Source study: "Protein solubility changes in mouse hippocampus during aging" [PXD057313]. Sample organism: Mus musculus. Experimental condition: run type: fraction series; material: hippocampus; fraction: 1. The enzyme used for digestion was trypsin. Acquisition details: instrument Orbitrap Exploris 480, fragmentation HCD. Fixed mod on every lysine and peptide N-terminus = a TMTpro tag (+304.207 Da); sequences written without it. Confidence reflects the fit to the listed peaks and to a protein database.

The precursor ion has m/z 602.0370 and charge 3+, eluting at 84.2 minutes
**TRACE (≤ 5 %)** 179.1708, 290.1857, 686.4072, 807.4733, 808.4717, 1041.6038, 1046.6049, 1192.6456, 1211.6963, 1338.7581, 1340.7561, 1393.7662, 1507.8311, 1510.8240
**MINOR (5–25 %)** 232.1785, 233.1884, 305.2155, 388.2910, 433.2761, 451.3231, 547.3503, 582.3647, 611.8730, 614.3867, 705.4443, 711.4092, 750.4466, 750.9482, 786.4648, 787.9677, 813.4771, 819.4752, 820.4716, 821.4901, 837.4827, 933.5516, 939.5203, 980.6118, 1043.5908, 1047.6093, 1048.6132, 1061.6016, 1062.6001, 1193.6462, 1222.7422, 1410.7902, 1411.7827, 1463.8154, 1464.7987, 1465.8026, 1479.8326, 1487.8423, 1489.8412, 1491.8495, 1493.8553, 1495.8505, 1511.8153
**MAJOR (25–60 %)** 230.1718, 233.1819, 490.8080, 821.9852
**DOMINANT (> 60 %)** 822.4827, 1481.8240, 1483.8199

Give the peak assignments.
451.3231 y1 +K; 582.3647 y2 +M; 711.4092 y3 +E; 939.5203 y5 +DL; 433.2761 b1 +Q; 980.6118 b3 +KD; 490.8080 b3²⁺; 547.3503 b4²⁺ +L; 1222.7422 b5 +E; 611.8730 b5²⁺; 807.4733 y4-NH3; 305.2155 intact tag

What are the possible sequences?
{"QKDLEMK": 0.99}

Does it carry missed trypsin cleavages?
The sequence shows 1: after K2.

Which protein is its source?
Growth arrest-specific protein 7 (Gas7, Q60780), residues 292 to 298.

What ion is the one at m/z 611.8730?
m/z 611.8730 is assigned as b5²⁺, that is, the first 5 residues (QKDLE), charge 2+.

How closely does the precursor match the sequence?
Against the calculated m/z of 602.0321, the error is +8.1 ppm.